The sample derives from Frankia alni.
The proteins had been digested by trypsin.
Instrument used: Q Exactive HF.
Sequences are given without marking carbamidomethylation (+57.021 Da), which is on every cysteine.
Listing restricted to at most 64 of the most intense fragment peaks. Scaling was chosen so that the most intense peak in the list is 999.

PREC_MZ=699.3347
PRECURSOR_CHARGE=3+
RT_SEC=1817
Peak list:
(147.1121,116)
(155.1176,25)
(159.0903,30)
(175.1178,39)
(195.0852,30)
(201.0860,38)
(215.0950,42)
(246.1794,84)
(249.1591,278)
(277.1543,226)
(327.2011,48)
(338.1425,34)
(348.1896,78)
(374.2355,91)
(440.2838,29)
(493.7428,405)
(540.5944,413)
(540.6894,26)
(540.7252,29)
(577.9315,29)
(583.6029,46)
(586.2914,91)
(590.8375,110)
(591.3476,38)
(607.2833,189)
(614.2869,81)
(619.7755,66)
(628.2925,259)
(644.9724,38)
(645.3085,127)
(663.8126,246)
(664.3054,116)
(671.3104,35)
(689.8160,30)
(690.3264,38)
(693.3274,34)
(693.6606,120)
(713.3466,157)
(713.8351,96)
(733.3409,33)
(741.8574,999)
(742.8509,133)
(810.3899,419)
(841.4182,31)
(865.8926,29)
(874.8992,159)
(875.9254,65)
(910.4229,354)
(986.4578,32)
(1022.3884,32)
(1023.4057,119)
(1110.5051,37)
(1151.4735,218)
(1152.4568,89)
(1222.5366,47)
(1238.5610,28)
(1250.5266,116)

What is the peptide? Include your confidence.
YLAEHGVAPGDFNSYGSRR (firm)

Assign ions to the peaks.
[(175.1178, "y1"), (493.7428, "y8(2+)"), (628.2925, "y11(2+)"), (663.8126, "y12(2+)"), (713.3466, "y13(2+)"), (741.8574, "y14(2+)"), (810.3899, "y15(2+)"), (874.8992, "y16(2+)"), (583.6029, "y16(3+)"), (910.4229, "y17(2+)"), (607.2833, "y17(3+)"), (277.1543, "b2"), (348.1896, "b3"), (614.2869, "b5"), (671.3104, "b6"), (841.4182, "b8"), (1110.5051, "b11"), (1238.5610, "y11-NH3"), (619.7755, "y11-NH3(2+)"), (733.3409, "y14-NH3(2+)"), (865.8926, "y16-H2O(2+)"), (249.1591, "a2"), (693.3274, "prec-H2O(3+)"), (693.6606, "prec-NH3(3+)"), (195.0852, "HG internal"), (201.0860, "AE internal"), (338.1425, "AEH internal")]